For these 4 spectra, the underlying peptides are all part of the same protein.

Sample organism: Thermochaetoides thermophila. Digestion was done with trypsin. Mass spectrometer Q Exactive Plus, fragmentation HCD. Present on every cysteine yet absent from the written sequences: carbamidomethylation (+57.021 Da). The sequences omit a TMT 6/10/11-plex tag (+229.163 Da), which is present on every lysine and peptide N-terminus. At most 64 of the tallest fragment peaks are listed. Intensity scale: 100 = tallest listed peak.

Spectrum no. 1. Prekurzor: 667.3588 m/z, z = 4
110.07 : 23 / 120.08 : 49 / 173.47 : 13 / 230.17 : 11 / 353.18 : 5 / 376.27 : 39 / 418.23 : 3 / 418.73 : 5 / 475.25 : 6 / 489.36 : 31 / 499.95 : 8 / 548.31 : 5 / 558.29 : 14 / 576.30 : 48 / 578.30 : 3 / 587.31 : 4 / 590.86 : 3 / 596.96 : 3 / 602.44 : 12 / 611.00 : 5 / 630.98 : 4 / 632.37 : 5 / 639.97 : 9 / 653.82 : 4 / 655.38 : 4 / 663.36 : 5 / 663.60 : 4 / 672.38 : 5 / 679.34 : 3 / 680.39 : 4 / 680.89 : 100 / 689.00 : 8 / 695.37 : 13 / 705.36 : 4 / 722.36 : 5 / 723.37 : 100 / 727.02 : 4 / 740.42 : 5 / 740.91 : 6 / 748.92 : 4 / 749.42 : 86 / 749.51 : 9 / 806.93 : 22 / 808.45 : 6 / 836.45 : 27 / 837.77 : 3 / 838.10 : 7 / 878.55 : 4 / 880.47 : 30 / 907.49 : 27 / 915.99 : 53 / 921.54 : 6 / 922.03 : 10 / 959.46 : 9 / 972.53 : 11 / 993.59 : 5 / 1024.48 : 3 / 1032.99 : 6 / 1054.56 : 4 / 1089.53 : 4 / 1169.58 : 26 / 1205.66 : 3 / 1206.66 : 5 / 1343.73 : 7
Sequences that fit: {"GMGTFIAFDHPNRDEFLIK": 0.99}
Peak annotations:
110.07 : 23 [Imm-H] / 120.08 : 49 [Imm-F] / 173.47 : 13 [unknown] / 230.17 : 11 [intact tag] / 353.18 : 5 [unknown] / 376.27 : 39 [y1] / 418.23 : 3 [b2] / 418.73 : 5 [unknown] / 475.25 : 6 [b3] / 489.36 : 31 [y2] / 499.95 : 8 [y10 3+] / 548.31 : 5 [a4] / 558.29 : 14 [b4-H2O] / 576.30 : 48 [b4] / 578.30 : 3 [unknown] / 587.31 : 4 [y12 3+] / 590.86 : 3 [unknown] / 596.96 : 3 [b14 3+] / 602.44 : 12 [y3] / 611.00 : 5 [y13 3+] / 630.98 : 4 [unknown] / 632.37 : 5 [y8 2+] / 639.97 : 9 [b15 3+] / 653.82 : 4 [b10 2+] / 655.38 : 4 [unknown] / 663.36 : 5 [unknown] / 663.60 : 4 [unknown] / 672.38 : 5 [y9-NH3 2+] / 679.34 : 3 [unknown] / 680.39 : 4 [unknown] / 680.89 : 100 [y9 2+] / 689.00 : 8 [b16 3+] / 695.37 : 13 [a5] / 705.36 : 4 [b5-H2O] / 722.36 : 5 [unknown] / 723.37 : 100 [b5] / 727.02 : 4 [unknown] / 740.42 : 5 [y10-H2O 2+] / 740.91 : 6 [y10-NH3 2+] / 748.92 : 4 [unknown] / 749.42 : 86 [y10 2+] / 749.51 : 9 [y4] / 806.93 : 22 [y11 2+] / 808.45 : 6 [a6] / 836.45 : 27 [b6] / 837.77 : 3 [unknown] / 838.10 : 7 [unknown] / 878.55 : 4 [y5] / 880.47 : 30 [y12 2+] / 907.49 : 27 [b7] / 915.99 : 53 [y13 2+] / 921.54 : 6 [unknown] / 922.03 : 10 [unknown] / 959.46 : 9 [b15 2+] / 972.53 : 11 [y14 2+] / 993.59 : 5 [y6] / 1024.48 : 3 [b16-NH3 2+] / 1032.99 : 6 [b16 2+] / 1054.56 : 4 [b8] / 1089.53 : 4 [b17 2+] / 1169.58 : 26 [b9] / 1205.66 : 3 [unknown] / 1206.66 : 5 [unknown] / 1343.73 : 7 [unknown]

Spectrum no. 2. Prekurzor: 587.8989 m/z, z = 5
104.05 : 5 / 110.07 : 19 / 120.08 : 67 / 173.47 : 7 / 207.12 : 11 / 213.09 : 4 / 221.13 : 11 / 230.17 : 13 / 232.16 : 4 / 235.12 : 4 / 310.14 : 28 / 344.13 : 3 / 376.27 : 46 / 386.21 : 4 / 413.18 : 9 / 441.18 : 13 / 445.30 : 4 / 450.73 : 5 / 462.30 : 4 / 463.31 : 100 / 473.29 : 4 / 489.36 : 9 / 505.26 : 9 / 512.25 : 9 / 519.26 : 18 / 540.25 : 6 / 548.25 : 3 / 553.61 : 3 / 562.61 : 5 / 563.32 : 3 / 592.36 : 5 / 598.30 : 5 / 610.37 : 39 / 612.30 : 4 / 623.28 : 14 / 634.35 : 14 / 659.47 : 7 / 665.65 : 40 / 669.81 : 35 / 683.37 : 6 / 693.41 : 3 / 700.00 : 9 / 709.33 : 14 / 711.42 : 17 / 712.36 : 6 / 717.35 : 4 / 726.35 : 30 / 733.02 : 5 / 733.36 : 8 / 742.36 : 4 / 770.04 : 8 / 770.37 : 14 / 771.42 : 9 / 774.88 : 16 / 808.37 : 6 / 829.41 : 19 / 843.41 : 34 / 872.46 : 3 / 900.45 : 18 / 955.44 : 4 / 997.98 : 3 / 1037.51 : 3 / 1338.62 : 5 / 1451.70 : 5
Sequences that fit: {"FWAHEHWDLPHPPDMVTFSK": 0.99}
Peak annotations:
104.05 : 5 [Imm-M] / 110.07 : 19 [Imm-H] / 120.08 : 67 [Imm-F] / 173.47 : 7 [unknown] / 207.12 : 11 [internal PH-CO] / 213.09 : 4 [internal PD] / 221.13 : 11 [unknown] / 230.17 : 13 [intact tag] / 232.16 : 4 [y2 2+] / 235.12 : 4 [internal PH] / 310.14 : 28 [internal PPD] / 344.13 : 3 [internal PDM] / 376.27 : 46 [y1] / 386.21 : 4 [b4 2+] / 413.18 : 9 [unknown] / 441.18 : 13 [internal PPDM] / 445.30 : 4 [y2-H2O] / 450.73 : 5 [b5 2+] / 462.30 : 4 [unknown] / 463.31 : 100 [y2] / 473.29 : 4 [unknown] / 489.36 : 9 [unknown] / 505.26 : 9 [unknown] / 512.25 : 9 [internal WDLP] / 519.26 : 18 [b6 2+] / 540.25 : 6 [internal PPDMV] / 548.25 : 3 [unknown] / 553.61 : 3 [unknown] / 562.61 : 5 [b11 3+] / 563.32 : 3 [b2] / 592.36 : 5 [y3-H2O] / 598.30 : 5 [unknown] / 610.37 : 39 [y3] / 612.30 : 4 [b7 2+] / 623.28 : 14 [unknown] / 634.35 : 14 [b3] / 659.47 : 7 [unknown] / 665.65 : 40 [b14 3+] / 669.81 : 35 [b8 2+] / 683.37 : 6 [unknown] / 693.41 : 3 [y4-H2O] / 700.00 : 9 [unknown] / 709.33 : 14 [b15 3+] / 711.42 : 17 [y4] / 712.36 : 6 [unknown] / 717.35 : 4 [b9-H2O 2+] / 726.35 : 30 [b9 2+] / 733.02 : 5 [unknown] / 733.36 : 8 [unknown] / 742.36 : 4 [b16 3+] / 770.04 : 8 [unknown] / 770.37 : 14 [unknown] / 771.42 : 9 [b4] / 774.88 : 16 [b10 2+] / 808.37 : 6 [unknown] / 829.41 : 19 [unknown] / 843.41 : 34 [b11 2+] / 872.46 : 3 [a5] / 900.45 : 18 [b5] / 955.44 : 4 [unknown] / 997.98 : 3 [b14 2+] / 1037.51 : 3 [b6] / 1338.62 : 5 [b8] / 1451.70 : 5 [b9]

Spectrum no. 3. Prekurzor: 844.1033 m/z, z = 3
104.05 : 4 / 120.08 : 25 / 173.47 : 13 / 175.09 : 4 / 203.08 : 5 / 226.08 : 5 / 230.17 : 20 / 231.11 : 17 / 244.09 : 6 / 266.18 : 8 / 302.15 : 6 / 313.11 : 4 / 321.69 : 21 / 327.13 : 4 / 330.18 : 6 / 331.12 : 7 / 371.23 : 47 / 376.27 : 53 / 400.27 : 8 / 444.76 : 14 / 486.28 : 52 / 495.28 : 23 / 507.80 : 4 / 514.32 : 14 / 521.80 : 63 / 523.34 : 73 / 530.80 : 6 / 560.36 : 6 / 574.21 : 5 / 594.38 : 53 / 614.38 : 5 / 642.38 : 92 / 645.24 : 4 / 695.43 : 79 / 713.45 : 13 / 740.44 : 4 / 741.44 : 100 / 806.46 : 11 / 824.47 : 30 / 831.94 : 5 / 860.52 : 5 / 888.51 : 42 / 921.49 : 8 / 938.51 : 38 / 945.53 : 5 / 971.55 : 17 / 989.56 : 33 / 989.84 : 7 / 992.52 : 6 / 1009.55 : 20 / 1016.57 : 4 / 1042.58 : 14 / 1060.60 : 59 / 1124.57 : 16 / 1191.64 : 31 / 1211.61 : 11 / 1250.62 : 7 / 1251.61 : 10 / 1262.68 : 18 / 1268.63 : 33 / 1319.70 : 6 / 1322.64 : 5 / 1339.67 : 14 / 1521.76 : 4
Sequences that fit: {"GLNQVFTAMAGSDANETAFK": 0.99}
Peak annotations:
104.05 : 4 [Imm-M] / 120.08 : 25 [Imm-F] / 173.47 : 13 [unknown] / 175.09 : 4 [internal AM-CO] / 203.08 : 5 [internal AM] / 226.08 : 5 [internal NE-H2O] / 230.17 : 20 [intact tag] / 231.11 : 17 [unknown] / 244.09 : 6 [internal NE] / 266.18 : 8 [unknown] / 302.15 : 6 [unknown] / 313.11 : 4 [unknown] / 321.69 : 21 [unknown] / 327.13 : 4 [unknown] / 330.18 : 6 [unknown] / 331.12 : 7 [internal AGSD] / 371.23 : 47 [unknown] / 376.27 : 53 [y1] / 400.27 : 8 [b2] / 444.76 : 14 [unknown] / 486.28 : 52 [unknown] / 495.28 : 23 [unknown] / 507.80 : 4 [unknown] / 514.32 : 14 [b3] / 521.80 : 63 [unknown] / 523.34 : 73 [y2] / 530.80 : 6 [unknown] / 560.36 : 6 [unknown] / 574.21 : 5 [unknown] / 594.38 : 53 [y3] / 614.38 : 5 [a4] / 642.38 : 92 [b4] / 645.24 : 4 [unknown] / 695.43 : 79 [y4] / 713.45 : 13 [a5] / 740.44 : 4 [unknown] / 741.44 : 100 [b5] / 806.46 : 11 [y5-H2O] / 824.47 : 30 [y5] / 831.94 : 5 [unknown] / 860.52 : 5 [a6] / 888.51 : 42 [b6] / 921.49 : 8 [y6-NH3] / 938.51 : 38 [y6] / 945.53 : 5 [unknown] / 971.55 : 17 [b7-H2O] / 989.56 : 33 [b7] / 989.84 : 7 [unknown] / 992.52 : 6 [y7-NH3] / 1009.55 : 20 [y7] / 1016.57 : 4 [unknown] / 1042.58 : 14 [b8-H2O] / 1060.60 : 59 [b8] / 1124.57 : 16 [y8] / 1191.64 : 31 [b9] / 1211.61 : 11 [y9] / 1250.62 : 7 [y10-H2O] / 1251.61 : 10 [y10-NH3] / 1262.68 : 18 [b10] / 1268.63 : 33 [y10] / 1319.70 : 6 [b11] / 1322.64 : 5 [y11-NH3] / 1339.67 : 14 [y11] / 1521.76 : 4 [b13]

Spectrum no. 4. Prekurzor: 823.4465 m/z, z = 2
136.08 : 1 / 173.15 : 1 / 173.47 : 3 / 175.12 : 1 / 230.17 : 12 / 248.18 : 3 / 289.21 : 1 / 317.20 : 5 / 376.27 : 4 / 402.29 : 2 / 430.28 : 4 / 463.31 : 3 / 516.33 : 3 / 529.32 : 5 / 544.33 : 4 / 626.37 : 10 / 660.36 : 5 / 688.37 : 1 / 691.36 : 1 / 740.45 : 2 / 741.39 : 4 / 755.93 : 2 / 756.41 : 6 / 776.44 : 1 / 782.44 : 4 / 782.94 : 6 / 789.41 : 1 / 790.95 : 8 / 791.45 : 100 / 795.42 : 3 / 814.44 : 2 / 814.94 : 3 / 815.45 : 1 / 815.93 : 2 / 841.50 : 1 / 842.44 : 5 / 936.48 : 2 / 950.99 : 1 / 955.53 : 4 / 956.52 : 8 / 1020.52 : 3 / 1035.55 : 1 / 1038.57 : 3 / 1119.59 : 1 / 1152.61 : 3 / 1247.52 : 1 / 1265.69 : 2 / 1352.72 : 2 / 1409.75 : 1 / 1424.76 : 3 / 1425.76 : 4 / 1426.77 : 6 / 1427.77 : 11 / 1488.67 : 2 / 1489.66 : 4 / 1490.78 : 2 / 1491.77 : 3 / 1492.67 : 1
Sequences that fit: {"SLNM[+15.9949]LTDYSK": 0.99}
Peak annotations:
136.08 : 1 [Imm-Y] / 173.15 : 1 [unknown] / 173.47 : 3 [unknown] / 175.12 : 1 [unknown] / 230.17 : 12 [intact tag] / 248.18 : 3 [unknown] / 289.21 : 1 [a1] / 317.20 : 5 [b1] / 376.27 : 4 [y1] / 402.29 : 2 [a2] / 430.28 : 4 [b2] / 463.31 : 3 [y2] / 516.33 : 3 [a3] / 529.32 : 5 [unknown] / 544.33 : 4 [b3] / 626.37 : 10 [y3] / 660.36 : 5 [unknown] / 688.37 : 1 [unknown] / 691.36 : 1 [b4] / 740.45 : 2 [b5-CH4SO] / 741.39 : 4 [y4] / 755.93 : 2 [unknown] / 756.41 : 6 [unknown] / 776.44 : 1 [unknown] / 782.44 : 4 [unknown] / 782.94 : 6 [unknown] / 789.41 : 1 [unknown] / 790.95 : 8 [unknown] / 791.45 : 100 [precursor-CH4SO 2+] / 795.42 : 3 [unknown] / 814.44 : 2 [precursor-H2O 2+] / 814.94 : 3 [precursor-H2O 2+ 13C] / 815.45 : 1 [unknown] / 815.93 : 2 [unknown] / 841.50 : 1 [b6-CH4SO] / 842.44 : 5 [y5] / 936.48 : 2 [unknown] / 950.99 : 1 [unknown] / 955.53 : 4 [y6] / 956.52 : 8 [b7-CH4SO] / 1020.52 : 3 [b7] / 1035.55 : 1 [unknown] / 1038.57 : 3 [y7-CH4SO] / 1119.59 : 1 [b8-CH4SO] / 1152.61 : 3 [y8-CH4SO] / 1247.52 : 1 [unknown] / 1265.69 : 2 [y9-CH4SO] / 1352.72 : 2 [unknown] / 1409.75 : 1 [unknown] / 1424.76 : 3 [unknown] / 1425.76 : 4 [unknown] / 1426.77 : 6 [unknown] / 1427.77 : 11 [unknown] / 1488.67 : 2 [unknown] / 1489.66 : 4 [unknown] / 1490.78 : 2 [unknown] / 1491.77 : 3 [unknown] / 1492.67 : 1 [unknown]

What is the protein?
4-aminobutyrate aminotransferase (CTHT_0025770, G0S677, Chaetomium thermophilum).

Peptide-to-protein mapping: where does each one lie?
SLNMLTDYSK (78-87), GLNQVFTAMAGSDANETAFK (162-181), FWAHEHWDLPHPPDMVTFSK (345-364), GMGTFIAFDHPNRDEFLIK (445-463).

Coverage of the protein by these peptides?
Sequence coverage: 69/506 residues, 14%.